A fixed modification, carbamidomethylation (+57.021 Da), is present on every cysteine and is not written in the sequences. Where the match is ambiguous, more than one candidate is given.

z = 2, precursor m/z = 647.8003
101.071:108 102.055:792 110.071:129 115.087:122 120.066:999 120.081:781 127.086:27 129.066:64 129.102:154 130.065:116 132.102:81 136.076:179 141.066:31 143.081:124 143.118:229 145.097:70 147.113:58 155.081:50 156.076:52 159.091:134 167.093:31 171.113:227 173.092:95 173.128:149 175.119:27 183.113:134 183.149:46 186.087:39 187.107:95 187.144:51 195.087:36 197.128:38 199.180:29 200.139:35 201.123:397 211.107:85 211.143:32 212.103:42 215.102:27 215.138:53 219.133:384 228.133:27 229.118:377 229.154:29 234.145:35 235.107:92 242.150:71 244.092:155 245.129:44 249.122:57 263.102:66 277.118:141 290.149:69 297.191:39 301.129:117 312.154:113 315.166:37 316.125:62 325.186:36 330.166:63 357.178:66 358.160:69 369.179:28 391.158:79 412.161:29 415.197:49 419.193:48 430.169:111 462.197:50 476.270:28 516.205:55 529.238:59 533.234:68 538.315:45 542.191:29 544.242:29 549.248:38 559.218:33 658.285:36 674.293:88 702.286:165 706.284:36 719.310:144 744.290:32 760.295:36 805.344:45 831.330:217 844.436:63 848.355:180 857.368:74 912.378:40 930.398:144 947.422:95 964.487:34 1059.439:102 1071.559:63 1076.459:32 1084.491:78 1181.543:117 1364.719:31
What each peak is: 120.066 is y1, 219.133 is y2, 143.081 is b2, 290.149 is b3, 419.193 is b4, 533.234 is b5, 719.310 is b6, 848.355 is b7, 947.422 is b8, 1076.459 is b9, 102.055 is y1-H2O, 201.123 is y2-H2O, 330.166 is y3-H2O, 516.205 is b5-NH3, 702.286 is b6-NH3, 831.330 is b7-NH3, 930.398 is b8-NH3, 1059.439 is b9-NH3, 115.087 is a2, 211.107 is EV-H2O internal, 229.118 is EV internal, 244.092 is EN internal, 249.122 is FE-CO internal, 277.118 is FE internal, 301.129 is NW internal, 358.160 is EVE internal, 391.158 is FEN internal, 412.161 is ENW-H2O internal, 415.197 is WEV internal, 430.169 is ENW internal, 462.197 is AFEN internal, 529.238 is NWEV internal, 544.242 is WEVE internal, 120.081 is Imm-F, 159.091 is Imm-W
Likeliest peptide: AAFENWEVEVT (prob. 99%)
Calculated mass: 1293.5877 Da
Error: -1.3 ppm
Explained intensity: 61%
Bond coverage: 9 of 10
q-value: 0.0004
Protein match: Protein ERGIC-53 (Lman1, Q9D0F3)
Position in protein: 107-117
Protein's organism: Mus musculus
Observed mass: 1293.586 Da

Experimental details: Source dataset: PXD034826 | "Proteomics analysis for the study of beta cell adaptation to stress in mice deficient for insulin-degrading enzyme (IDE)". This one is from Mus musculus. Conditions of this sample: strain: NOD; material: pancreatic islets. Protease: trypsin. What were the spectra measured on? timsTOF. Fragments with a clear isotope pattern were recalculated as singly charged ions.